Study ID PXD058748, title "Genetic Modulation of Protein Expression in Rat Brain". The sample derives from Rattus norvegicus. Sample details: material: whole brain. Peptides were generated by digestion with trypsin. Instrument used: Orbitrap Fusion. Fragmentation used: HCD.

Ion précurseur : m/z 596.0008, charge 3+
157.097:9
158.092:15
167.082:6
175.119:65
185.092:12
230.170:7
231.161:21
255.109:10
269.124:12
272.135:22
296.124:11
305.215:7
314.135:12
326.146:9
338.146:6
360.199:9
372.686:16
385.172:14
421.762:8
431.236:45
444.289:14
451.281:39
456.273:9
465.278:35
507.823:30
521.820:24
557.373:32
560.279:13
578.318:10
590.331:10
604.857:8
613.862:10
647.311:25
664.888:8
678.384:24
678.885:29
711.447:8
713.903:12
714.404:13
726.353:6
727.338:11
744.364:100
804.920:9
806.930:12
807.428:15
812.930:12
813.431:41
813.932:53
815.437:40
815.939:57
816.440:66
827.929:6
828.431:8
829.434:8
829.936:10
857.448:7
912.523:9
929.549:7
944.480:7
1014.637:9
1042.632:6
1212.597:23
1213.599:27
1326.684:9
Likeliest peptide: [TMTpro]-RLPGNSLPSEAANR
How sure: 99%
Elemental formula: C69[13C]7H129N23[15N]2O24
Theoretical neutral mass: 1784.9818 Da
Mass error: -0.7 ppm
Matched intensity: 61%
Precursor neutral mass: 1784.981 Da
Stretches of unproven order: P3-N5, A12-N13
Peak assignments:
* 175.12 = y1
* 360.20 = y3
* 431.24 = y4
* 560.28 = y5
* 647.31 = y6
* 744.36 = y7
* 372.69 = y7²⁺
* 857.45 = y8
* 944.48 = y9
* 1212.60 = y12
* 231.16 = b1²⁺
* 421.76 = b5²⁺
* 929.55 = b6
* 465.28 = b6²⁺
* 1042.63 = b7
* 521.82 = b7²⁺
* 613.86 = b9²⁺
* 678.38 = b10²⁺
* 713.90 = b11²⁺
* 158.09 = y1-NH3
* 272.14 = y2-NH3
* 726.35 = y7-H2O
* 727.34 = y7-NH3
* 557.37 = b2-NH3
* 711.45 = b4-NH3
* 912.52 = b6-NH3
* 456.27 = b6-H2O²⁺
* 604.86 = b9-H2O²⁺
* 1014.64 = a7
* 590.33 = precursor-NH3³⁺
* 157.10 = int PS-CO
* 167.08 = int PS-H2O
* 185.09 = int PS
* 269.12 = int PGN
* 296.12 = int PSE-H2O
* 314.14 = int PSE
* 385.17 = int PSEA
* 305.22 = cleaved tag
* 678.89 = b10²⁺+i
* 714.40 = b11²⁺+i
* 1213.60 = y12+i